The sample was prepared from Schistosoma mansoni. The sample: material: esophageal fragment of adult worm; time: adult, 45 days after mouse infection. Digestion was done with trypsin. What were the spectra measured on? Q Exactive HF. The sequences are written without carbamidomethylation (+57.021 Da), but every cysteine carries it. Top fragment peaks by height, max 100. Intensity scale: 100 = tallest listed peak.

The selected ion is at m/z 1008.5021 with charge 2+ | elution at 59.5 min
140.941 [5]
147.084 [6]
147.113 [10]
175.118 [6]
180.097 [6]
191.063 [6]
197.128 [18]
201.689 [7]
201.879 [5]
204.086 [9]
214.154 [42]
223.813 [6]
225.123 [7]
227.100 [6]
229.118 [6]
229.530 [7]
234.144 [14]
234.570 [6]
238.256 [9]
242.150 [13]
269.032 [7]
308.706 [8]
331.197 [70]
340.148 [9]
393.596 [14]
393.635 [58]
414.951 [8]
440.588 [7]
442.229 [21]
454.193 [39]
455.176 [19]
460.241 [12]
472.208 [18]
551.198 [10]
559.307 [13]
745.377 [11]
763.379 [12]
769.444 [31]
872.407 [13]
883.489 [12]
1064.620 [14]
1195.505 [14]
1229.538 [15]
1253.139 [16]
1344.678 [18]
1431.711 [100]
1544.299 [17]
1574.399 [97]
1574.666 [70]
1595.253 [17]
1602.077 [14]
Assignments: 147.113 is y1 | 234.144 is y2 | 331.197 is y3 | 460.241 is y4 | 559.307 is y5 | 769.444 is y7 | 883.489 is y8 | 1344.678 is y12 | 1431.711 is y13 | 242.150 is b2 | 442.229 is y4-H2O | 225.123 is b2-NH3 | 340.148 is b3-NH3 | 454.193 is b4-H2O | 455.176 is b4-NH3 | 1229.538 is b11-H2O | 214.154 is a2 | 227.100 is internal EP | 229.118 is internal ID
Suggested sequence: QIDDISCSLTNPIVEPSK
Confidence: almost certain
Chemical formula: C85H142N22O32S; Error: +0.8 ppm; Cleavages seen: 10 of 17; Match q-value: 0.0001; From protein: Putative carboxypeptidase regulatory region-containing (A0A3Q0KNW9); Location: 850-867; Organism: Schistosoma mansoni; Residues whose order the peaks leave open: Q1-I2, D3-I5, C7-T10, P12-I13